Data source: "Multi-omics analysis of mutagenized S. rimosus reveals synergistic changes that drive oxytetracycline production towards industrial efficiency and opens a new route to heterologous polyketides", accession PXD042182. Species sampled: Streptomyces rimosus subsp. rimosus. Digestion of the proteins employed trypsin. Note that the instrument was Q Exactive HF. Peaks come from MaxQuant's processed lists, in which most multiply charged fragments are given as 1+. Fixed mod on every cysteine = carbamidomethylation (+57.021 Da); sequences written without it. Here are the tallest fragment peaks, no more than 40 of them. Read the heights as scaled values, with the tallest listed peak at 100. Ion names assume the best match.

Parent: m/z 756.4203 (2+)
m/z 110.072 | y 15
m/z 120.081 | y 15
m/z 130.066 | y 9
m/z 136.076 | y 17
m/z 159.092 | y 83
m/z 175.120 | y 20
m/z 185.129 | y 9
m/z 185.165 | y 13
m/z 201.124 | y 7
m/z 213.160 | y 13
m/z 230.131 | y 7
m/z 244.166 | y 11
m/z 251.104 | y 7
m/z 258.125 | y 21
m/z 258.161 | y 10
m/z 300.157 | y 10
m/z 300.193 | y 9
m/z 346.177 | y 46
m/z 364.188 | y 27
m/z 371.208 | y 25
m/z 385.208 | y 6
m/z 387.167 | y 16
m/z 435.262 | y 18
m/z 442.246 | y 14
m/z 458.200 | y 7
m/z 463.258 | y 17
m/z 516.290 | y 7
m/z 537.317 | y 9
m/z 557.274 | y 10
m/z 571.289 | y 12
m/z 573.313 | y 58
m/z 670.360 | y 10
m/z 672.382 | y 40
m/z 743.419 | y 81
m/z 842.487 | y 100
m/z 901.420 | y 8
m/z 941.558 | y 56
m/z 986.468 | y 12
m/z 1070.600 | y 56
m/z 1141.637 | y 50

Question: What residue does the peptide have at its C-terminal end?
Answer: Residue: arginine (R).

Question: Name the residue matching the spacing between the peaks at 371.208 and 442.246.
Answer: A residue mass of 71.037, that of alanine (A), matches the observed gap of 71.038.

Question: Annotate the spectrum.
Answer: 175.120 -> y1, 516.290 -> y4, 573.313 -> y5, 672.382 -> y6, 743.419 -> y7, 842.487 -> y8, 941.558 -> y9, 1070.600 -> y10, 1141.637 -> y11, 185.129 -> b2, 371.208 -> b3, 442.246 -> b4, 571.289 -> b5, 670.360 -> b6, 230.131 -> internal AW-CO, 258.125 -> internal AW, 300.157 -> internal AEV, 387.167 -> internal WAE, 159.092 -> imm(W)

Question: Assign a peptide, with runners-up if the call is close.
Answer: LAWAEVVAVGQNVR, 0.99

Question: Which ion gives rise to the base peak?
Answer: That peak, m/z 842.487, is y8: the last 8 residues (VAVGQNVR), charge 1+.

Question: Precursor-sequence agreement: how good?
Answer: +0.3 ppm, based on a calculated m/z of 756.4201.

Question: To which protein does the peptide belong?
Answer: 10 kDa chaperonin (groS2, A0ABY3Z744), residues 51 to 64.